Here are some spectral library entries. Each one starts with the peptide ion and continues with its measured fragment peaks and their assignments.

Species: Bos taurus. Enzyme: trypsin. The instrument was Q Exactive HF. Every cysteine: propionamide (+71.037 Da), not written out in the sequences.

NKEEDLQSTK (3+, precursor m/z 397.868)
84.045[16.2] = Imm-E-H2O|84.081[16.8] = Imm-K-NH3|
86.091[4.9]|86.097[76.4] = Imm-L/I|
87.055[3.2] = a1|88.040[12.3] = Imm-D|
101.071[12.1] = Imm-Q|102.055[4.3] = Imm-E|
110.072[9.7]|116.070[2.7] = y2-NH3++|
128.107[3.2]|129.102[22.8] = y1-H2O|
130.086[8.7] = y1-NH3|138.056[4.3]|
147.113[21.1] = y1|173.128[9.9]|
175.119[11.0]|190.777[3.0]|
201.124[8.7]|212.969[9.6]|
220.822[3.0]|226.118[4.8] = b2-NH3|
243.144[6.2] = b2|248.159[6.6] = y2|
266.554[3.3]|267.109[24.1]|
270.108[4.6]|279.111[3.0]|
282.146[3.2]|303.556[3.7]|
317.146[4.3] = QST internal|335.192[25.4] = y3|
348.668[3.8]|362.128[8.0]|
365.679[6.5]|370.217[4.1]|
372.184[4.8] = b3|380.138[100.0]|
380.188[3.3]|427.226[3.2]|
428.216[4.5]|445.241[9.1] = y4-H2O|
446.224[25.9] = y4-NH3|463.249[14.1] = y4|
467.227[6.7]|494.268[3.5]|
539.283[4.2] = y9++|547.281[3.9]|
564.194[3.7]|595.278[14.8]|
598.256[4.4] = b5-H2O|599.233[5.6] = b5-NH3|
616.257[26.6] = b5|662.277[5.5]|
694.276[3.3]|696.328[10.8]|
729.334[3.3] = b6|787.049[3.1]
Confidence: 0.99

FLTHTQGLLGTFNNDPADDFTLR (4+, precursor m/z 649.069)
183.148[14.2]|185.092[10.5]|
185.165[15.1]|187.144[10.5]|
197.127[7.4]|199.108[16.0]|
199.180[10.7]|201.123[16.7]|
203.118[8.5]|211.143[9.0]|
213.159[14.0]|215.138[10.9]|
221.129[6.5]|226.155[7.6]|
227.102[26.6]|233.164[20.2] = a2|
239.113[6.2]|239.148[8.7]|
244.164[14.8]|245.073[7.4]|
249.122[8.1]|249.157[11.2]|
256.969[6.4]|261.160[7.6] = b2|
263.138[14.5]|276.136[8.3]|
284.122[8.6] = DPA internal|288.203[13.3] = y2|
297.194[8.0]|303.572[9.5]|
309.080[6.7]|349.952[6.4]|
373.212[6.2]|380.675[7.1]|
389.253[8.9] = y3|416.185[6.2]|
416.258[10.0]|435.269[11.8]|
435.745[16.4]|457.134[7.4]|
467.734[29.7] = y8++|471.169[8.2]|
492.280[7.8]|506.305[21.2]|
516.240[7.9] = y9-H2O++|528.228[15.6]|
536.320[28.5] = y4|563.336[8.8]|
584.255[10.4]|631.220[8.3]|
637.347[22.6]|639.347[8.6]|
651.342[18.7] = y5|687.404[8.6]|
697.342[10.0]|710.356[8.5] = b6-H2O|
748.380[8.7]|749.371[13.6]|
765.402[18.8]|766.375[56.0] = y6|
785.388[18.0] = b7|837.409[27.8] = y7|
839.430[10.4]|880.436[12.7]|
898.471[45.0] = b8|912.472[23.9]|
914.469[10.0] = b17++|934.461[100.0] = y8|
983.504[8.8]|984.510[14.8]|
985.496[9.6]|986.469[9.8]|
1011.558[11.7] = b9|1076.607[22.0]|
1078.625[9.4]|1152.636[8.4]|
1856.952[7.2]|1876.591[7.8]
Confidence: 0.90

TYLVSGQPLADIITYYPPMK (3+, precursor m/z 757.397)
159.092[4.2]|175.120[6.4]|
183.149[10.3] = PL-CO internal|185.165[4.9] = LV-CO internal|
187.089[1.9]|187.108[2.0] = VS internal|
187.144[3.5] = IT-CO internal|199.180[12.6] = II-CO internal|
201.124[3.9] = DI-CO internal|211.145[8.4] = PL internal|
213.159[4.2] = LV internal|215.139[3.6] = IT internal|
227.174[9.8] = II internal|229.120[2.7] = DI internal|
237.123[51.2] = a2|244.165[6.2]|
247.110[1.9] = b2-H2O|260.139[3.6]|
261.126[2.6] = y2-NH3|261.154[2.4]|
265.118[45.8] = b2|273.119[4.9] = SGQ internal|
282.181[4.8] = PLA internal|284.197[2.2]|
288.135[3.5]|288.203[2.8]|
300.155[2.6] = LAD internal|303.569[2.9]|
326.152[3.6] = PPM internal|328.224[4.0] = IIT internal|
344.163[13.2]|360.193[4.1] = b3-H2O|
372.188[2.2] = VSGQ internal|375.205[11.6] = y3|
378.201[30.1] = b3|397.207[27.2] = PLAD internal|
403.159[4.1]|423.228[2.0]|
423.720[3.2]|454.249[6.0] = y4-H2O|
472.180[2.6]|472.258[100.0] = y4|
472.336[3.1]|477.265[9.4] = b4|
478.277[2.5]|485.271[4.1]|
492.274[2.2]|496.288[2.1]|
502.329[3.3]|510.291[5.0] = PLADI internal|
564.299[5.1] = b5|585.818[2.5]|
597.811[2.7]|617.358[5.9]|
623.374[4.1] = PLADII internal|635.323[19.6] = y5|
637.322[3.2]|638.349[3.7]|
650.312[4.3]|669.320[6.9]|
677.369[2.7]|679.375[3.1]|
706.420[2.3]|718.073[2.2]|
722.390[2.4]|731.368[7.6] = b7-H2O|
732.361[4.3] = b7-NH3|748.930[2.3]|
749.380[15.7] = b7|761.902[3.7]|
768.399[2.5]|782.396[3.8]|
787.468[8.9]|798.386[15.7] = y6|
846.441[3.2] = b8|881.473[5.7]|
886.534[8.8]|899.430[40.7] = y7|
994.534[3.7] = y18-H2O++|1001.561[23.1]|
1012.516[28.0] = y8|1030.578[2.8]|
1125.604[3.9] = y9|1145.585[8.3] = b11|
1187.637[11.5]|1240.620[9.8] = y10|
1258.658[3.4] = b12|1288.688[12.6]|
1311.672[5.4] = y11|1312.663[5.4]|
1420.119[2.6]|1521.801[7.4] = y13
Confidence: 0.99